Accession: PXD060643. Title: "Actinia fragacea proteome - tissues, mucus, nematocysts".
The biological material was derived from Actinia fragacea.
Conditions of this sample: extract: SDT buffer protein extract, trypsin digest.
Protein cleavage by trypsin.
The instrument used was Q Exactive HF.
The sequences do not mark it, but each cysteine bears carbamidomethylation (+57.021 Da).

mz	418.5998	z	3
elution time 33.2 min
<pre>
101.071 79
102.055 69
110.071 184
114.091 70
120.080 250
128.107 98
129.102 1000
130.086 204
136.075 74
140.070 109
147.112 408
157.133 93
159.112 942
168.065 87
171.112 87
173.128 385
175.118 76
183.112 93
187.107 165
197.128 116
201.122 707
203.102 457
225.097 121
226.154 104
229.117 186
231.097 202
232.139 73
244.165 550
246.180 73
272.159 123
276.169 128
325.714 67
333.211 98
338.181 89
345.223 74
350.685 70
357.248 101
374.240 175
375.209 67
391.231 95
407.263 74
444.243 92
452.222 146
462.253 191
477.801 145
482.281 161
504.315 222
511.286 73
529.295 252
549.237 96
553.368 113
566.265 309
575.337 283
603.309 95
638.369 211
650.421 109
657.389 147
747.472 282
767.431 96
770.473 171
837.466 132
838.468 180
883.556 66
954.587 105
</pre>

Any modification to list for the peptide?
The answer is no.

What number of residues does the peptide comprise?
Number of residues: 12.

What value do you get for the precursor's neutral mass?
Subtract 1.00728 from the m/z and multiply the result by 3: 1252.778 Da.

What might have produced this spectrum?
VTVAIIKPDAVK
Match probability: 99%
Runners-up: n/a

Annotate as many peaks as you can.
{"y(1)-H2O": 129.102, "y(1)-NH3": 130.086, "y(1)": 147.112, "y(3)(2+)": 159.112, "a(2)": 173.128, "b(2)-H2O": 183.112, "b(2)": 201.122, "y(2)": 246.180, "int. TVA": 272.159, "y(9)(2+)": 477.801, "y(5)-H2O": 511.286, "y(5)": 529.295, "y(6)": 657.389, "y(7)": 770.473, "y(8)": 883.556, "y(9)": 954.587}

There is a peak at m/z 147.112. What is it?
What appears at m/z 147.112 is y(1), namely the last residue (K), charge 1+.

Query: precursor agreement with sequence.
m/z calculated: 418.5991. Resulting error: +1.7 ppm.